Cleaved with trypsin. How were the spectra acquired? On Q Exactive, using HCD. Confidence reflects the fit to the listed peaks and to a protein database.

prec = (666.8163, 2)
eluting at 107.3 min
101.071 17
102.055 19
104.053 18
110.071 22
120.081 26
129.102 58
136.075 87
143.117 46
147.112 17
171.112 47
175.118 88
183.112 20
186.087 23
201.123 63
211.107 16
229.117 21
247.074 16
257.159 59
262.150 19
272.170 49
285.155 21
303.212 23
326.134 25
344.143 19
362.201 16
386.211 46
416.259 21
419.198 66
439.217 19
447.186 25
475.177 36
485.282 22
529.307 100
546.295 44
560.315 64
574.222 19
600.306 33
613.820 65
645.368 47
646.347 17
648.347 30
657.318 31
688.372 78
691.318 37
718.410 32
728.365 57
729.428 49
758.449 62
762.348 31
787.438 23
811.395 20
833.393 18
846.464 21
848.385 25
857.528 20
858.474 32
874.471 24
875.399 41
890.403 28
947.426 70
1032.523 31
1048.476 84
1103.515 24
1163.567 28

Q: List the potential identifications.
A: AGGVTGGAAGAWSDR (99%)

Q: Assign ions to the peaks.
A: 101.071 = a(2) | 175.118 = y(1) | 186.087 = b(3) | 257.159 = a(4) | 285.155 = b(4) | 691.318 = y(6) | 762.348 = y(7) | 833.393 = y(8) | 890.403 = y(9) | 947.426 = y(10) | 1048.476 = y(11)
Probably mixed in: EVDLM[Oxidation]QDVNPR, 2+, precursor 666.32. Ions: 229.117 = b(2) | 272.170 = y(2) | 344.143 = b(3) | 386.211 = y(3) | 485.282 = y(4) | 600.306 = y(5) | 728.365 = y(6) | 875.399 = y(7) | 1103.515 = y(9)